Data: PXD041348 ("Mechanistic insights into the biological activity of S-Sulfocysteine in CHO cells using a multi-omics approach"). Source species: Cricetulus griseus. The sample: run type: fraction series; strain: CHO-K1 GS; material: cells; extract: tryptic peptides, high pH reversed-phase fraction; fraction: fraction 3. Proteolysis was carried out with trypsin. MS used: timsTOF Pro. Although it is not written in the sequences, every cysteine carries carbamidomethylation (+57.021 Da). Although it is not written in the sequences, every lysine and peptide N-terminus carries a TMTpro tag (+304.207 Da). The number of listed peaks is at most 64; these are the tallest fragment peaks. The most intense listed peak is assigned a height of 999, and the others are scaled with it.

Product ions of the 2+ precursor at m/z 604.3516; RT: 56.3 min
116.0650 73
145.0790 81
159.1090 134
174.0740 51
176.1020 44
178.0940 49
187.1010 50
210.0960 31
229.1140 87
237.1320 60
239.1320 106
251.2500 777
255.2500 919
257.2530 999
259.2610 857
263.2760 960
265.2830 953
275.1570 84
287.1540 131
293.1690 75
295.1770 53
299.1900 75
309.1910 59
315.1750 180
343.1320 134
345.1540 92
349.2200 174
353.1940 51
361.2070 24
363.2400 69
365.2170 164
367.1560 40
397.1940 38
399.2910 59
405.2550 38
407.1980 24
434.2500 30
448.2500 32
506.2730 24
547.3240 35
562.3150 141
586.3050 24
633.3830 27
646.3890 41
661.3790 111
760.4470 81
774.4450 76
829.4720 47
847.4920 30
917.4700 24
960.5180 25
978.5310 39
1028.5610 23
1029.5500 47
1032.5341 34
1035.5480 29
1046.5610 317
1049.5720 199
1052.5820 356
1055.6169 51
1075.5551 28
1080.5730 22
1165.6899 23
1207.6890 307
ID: EQVVSVSR
Est. probability: 90%
Modified residues: only the fixed ones; Precursor mass error: -0.5 ppm; Intensity explained: 10%; Bond coverage: 5 of 7; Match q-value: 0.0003; Measured neutral mass: 1206.689 Da
Marked peaks:
116.0650 73 none
145.0790 81 none
159.1090 134 none
174.0740 51 none
176.1020 44 none
178.0940 49 none
187.1010 50 none
210.0960 31 none
229.1140 87 none
237.1320 60 none
239.1320 106 none
251.2500 777 none
255.2500 919 none
257.2530 999 none
259.2610 857 none
263.2760 960 none
265.2830 953 none
275.1570 84 none
287.1540 131 none
293.1690 75 none
295.1770 53 none
299.1900 75 none
309.1910 59 none
315.1750 180 none
343.1320 134 none
345.1540 92 none
349.2200 174 none
353.1940 51 none
361.2070 24 none
363.2400 69 none
365.2170 164 none
367.1560 40 none
397.1940 38 none
399.2910 59 none
405.2550 38 none
407.1980 24 none
434.2500 30 b1
448.2500 32 y4
506.2730 24 none
547.3240 35 y5
562.3150 141 b2
586.3050 24 none
633.3830 27 a3
646.3890 41 y6
661.3790 111 b3
760.4470 81 b4
774.4450 76 y7
829.4720 47 b5-18
847.4920 30 b5
917.4700 24 none
960.5180 25 none
978.5310 39 none
1028.5610 23 none
1029.5500 47 none
1032.5341 34 none
1035.5480 29 none
1046.5610 317 none
1049.5720 199 none
1052.5820 356 none
1055.6169 51 none
1075.5551 28 none
1080.5730 22 none
1165.6899 23 none
1207.6890 307 precursor